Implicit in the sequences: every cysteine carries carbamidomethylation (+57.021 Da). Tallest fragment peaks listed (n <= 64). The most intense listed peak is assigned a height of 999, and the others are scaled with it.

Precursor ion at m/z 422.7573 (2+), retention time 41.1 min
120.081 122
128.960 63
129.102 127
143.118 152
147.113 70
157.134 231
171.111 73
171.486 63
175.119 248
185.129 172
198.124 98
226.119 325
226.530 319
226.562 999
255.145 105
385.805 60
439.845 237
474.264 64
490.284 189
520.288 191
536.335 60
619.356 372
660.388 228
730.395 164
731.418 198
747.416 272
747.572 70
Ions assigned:
* 157.13 = a2
* 175.12 = y1
* 185.13 = b2
* 490.28 = y4
* 660.39 = y6
* 731.42 = y7
Hits:
  LAAVMLAR - probable
Precursor mass error: +0.0 ppm; Explained intensity: 24%; Bond coverage: 4 of 7; Observed mass: 843.500 Da; Stretches of unproven order: A3-V4, M5-A7

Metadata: Taxon: Fomitopsis pinicola. The proteins had been digested by trypsin. The instrument was Orbitrap Exploris 480.